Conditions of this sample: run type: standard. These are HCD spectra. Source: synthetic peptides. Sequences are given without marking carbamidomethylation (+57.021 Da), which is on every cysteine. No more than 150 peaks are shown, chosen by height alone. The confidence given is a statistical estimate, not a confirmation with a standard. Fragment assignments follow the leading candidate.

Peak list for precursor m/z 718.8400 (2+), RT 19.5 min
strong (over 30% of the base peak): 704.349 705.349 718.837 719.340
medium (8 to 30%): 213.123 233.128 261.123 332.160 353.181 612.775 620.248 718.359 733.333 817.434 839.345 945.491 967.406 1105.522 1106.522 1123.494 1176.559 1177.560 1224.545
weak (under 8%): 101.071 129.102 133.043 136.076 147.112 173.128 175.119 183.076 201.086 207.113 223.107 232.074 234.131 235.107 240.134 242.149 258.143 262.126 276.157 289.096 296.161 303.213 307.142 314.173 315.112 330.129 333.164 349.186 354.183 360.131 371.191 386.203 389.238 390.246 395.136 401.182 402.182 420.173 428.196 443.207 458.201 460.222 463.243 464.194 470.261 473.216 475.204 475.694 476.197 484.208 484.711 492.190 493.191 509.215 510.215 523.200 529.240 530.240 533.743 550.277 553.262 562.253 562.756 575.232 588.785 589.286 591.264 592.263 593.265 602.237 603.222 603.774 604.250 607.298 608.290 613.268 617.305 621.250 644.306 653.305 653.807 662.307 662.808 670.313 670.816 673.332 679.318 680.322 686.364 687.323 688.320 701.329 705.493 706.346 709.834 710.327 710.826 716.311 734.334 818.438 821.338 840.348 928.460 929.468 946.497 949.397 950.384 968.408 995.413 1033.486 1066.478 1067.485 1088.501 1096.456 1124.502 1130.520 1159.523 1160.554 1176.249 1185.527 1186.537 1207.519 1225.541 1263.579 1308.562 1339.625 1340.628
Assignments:
- 175.119: y1 +R
- 303.213: y2 +K
- 390.246: y3 +S
- 550.277: y4 +C
- 607.298: y5 +G
- 704.349: y6 +P
- 817.434: y7 +I
- 945.491: y8 +Q
- 1105.522: y9 +C
- 553.262: y9++
- 1176.559: y10 +A
- 588.785: y10++
- 1339.625: y11 +Y
- 670.313: y11++
- 261.123: b2 +PY
- 332.160: b3 +A
- 492.190: b4 +C
- 620.248: b5 +Q
- 733.333: b6 +I
- 687.323: y6-NH3
- 928.460: y8-NH3
- 1088.501: y9-NH3
- 1159.523: y10-NH3
- 602.237: b5-H2O
- 603.222: b5-NH3
- 716.311: b6-NH3
- 233.128: a2
- 464.194: a4
- 709.834: p-H2O++
- 710.327: p-NH3++
- 718.837: p++
- 207.113: internal YA-CO
- 232.074: internal AC
- 235.107: internal YA
- 242.149: internal QI
- 289.096: internal CQ
- 315.112: internal PGC
- 360.131: internal ACQ
- 395.136: internal YAC
- 402.182: internal CQI
- 428.196: internal IPGC
- 473.216: internal ACQI
- 523.200: internal YACQ
- 530.240: internal PGCSK
- 101.071: imm Q
- 133.043: imm C(cam)
- 136.076: imm Y
- 234.131: a2 isotope
- 262.126: b2 isotope
- 333.164: b3 isotope
- 493.191: b4 isotope
- 589.286: y10++ isotope
- 621.250: b5 isotope
- 670.816: y11++ isotope
- 688.320: y6-NH3 isotope
- 705.349: y6 isotope
- 710.826: p-NH3++ isotope
- 719.340: p++ isotope
- 734.334: b6 isotope
- 818.438: y7 isotope
- 929.468: y8-NH3 isotope
- 946.497: y8 isotope
- 1106.522: y9 isotope
- 1177.560: y10 isotope
- 1340.628: y11 isotope
Proposed peptides:
* PYACQIPGCSKR: secure
Calculated monoisotopic mass: 1435.6700 Da | Precursor mass error: -3.2 ppm | Intensity explained: 69% | Bond coverage: 11 of 11 | Neutral mass: 1435.665 Da | Residues the ladder does not order: none